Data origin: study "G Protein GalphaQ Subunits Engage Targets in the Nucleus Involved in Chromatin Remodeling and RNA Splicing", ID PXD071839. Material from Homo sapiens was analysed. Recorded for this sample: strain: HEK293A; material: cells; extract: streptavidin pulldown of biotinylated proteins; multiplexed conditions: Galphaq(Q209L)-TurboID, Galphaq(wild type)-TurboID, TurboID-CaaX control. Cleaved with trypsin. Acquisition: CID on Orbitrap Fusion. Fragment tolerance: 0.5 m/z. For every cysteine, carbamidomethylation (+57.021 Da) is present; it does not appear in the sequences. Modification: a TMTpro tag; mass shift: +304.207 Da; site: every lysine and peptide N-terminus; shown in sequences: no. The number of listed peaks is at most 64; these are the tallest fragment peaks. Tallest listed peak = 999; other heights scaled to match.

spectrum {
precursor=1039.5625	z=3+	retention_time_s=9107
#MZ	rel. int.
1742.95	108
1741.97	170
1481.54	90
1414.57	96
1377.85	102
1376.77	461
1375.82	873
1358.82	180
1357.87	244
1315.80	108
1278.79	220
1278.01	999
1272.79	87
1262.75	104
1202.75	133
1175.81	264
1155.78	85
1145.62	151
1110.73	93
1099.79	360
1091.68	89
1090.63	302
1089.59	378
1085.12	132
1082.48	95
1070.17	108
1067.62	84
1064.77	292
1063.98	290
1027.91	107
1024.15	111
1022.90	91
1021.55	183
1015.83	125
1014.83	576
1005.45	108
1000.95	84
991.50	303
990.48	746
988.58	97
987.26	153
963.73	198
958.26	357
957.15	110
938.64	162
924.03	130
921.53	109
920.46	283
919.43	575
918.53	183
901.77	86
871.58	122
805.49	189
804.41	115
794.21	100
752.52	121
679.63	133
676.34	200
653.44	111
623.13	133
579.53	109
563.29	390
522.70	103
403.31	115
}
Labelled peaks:
403.31  y3 +LDR
563.29  y4 +C
676.34  y5 +L
804.41  y6 +Q
919.43  y7 +D
990.48  y8 +A
1089.59  y9 +V
1202.75  y10 +L
1315.80  y11 +L
1741.97  y15
871.58  y15 2+
805.49  b6
918.53  b7 +L
1175.81  b10 +GSL
1262.75  b11 +S
1375.82  b12 +L
901.77  b16 2+
958.26  b17 2+ +L
1014.83  b18 2+ +L
1099.79  b20 2+ +VA
1278.01  b23 2+ +DQL
1414.57  b25 2+ +CL
1357.87  b24 2+ or b12-H2O
920.46  y7 iso1
991.50  y8 iso1
1090.63  y9 iso1
1376.77  b12 iso1
1742.95  y15 iso1
Ranked matches:
#1 GEGTGVLGSLSLPLSELLVADQLCLDR (prob. 0.99)
Molecular formula: C129[13C]7H231N33[15N]2O45S | Calculated monoisotopic mass: 3115.6760 Da | Share of listed intensity explained: 65% | Organism: Homo sapiens